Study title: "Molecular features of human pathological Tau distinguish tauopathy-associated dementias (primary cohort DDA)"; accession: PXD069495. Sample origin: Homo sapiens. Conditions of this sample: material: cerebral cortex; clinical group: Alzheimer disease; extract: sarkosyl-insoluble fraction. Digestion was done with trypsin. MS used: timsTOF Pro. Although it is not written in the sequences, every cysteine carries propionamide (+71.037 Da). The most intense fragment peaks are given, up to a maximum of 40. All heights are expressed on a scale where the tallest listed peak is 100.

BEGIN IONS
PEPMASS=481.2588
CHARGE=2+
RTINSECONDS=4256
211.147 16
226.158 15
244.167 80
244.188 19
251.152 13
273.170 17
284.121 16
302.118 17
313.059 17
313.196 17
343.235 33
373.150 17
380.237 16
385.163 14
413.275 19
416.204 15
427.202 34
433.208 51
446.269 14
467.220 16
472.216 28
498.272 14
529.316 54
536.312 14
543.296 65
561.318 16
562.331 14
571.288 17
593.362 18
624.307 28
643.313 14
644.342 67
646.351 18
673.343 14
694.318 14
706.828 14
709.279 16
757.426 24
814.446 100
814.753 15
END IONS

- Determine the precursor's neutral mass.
  960.503 Da = 2 × (m/z − 1.00728).

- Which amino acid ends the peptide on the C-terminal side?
  Lysine, K.

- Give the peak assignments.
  {"y2+ +PK": 244.167, "y3+ +V": 343.235, "y4+ +W": 529.316, "y5+ +D": 644.342, "y6+ +L": 757.426, "y7+ +G": 814.446, "b4+": 433.208}

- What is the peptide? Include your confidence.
  FGLDWVPK (very strong)

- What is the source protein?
  Ubiquitin carboxyl-terminal hydrolase 5 (USP5, P45974), residues 578 to 585; the same sequence is also encoded elsewhere (other genes: 1).

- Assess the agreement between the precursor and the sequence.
  From the calculated m/z, 481.2607, an error of -4.0 ppm follows.

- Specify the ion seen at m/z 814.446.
  m/z 814.446 is labelled y7+, which refers to the last 7 residues (GLDWVPK), charge 1+.

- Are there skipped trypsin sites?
  None present.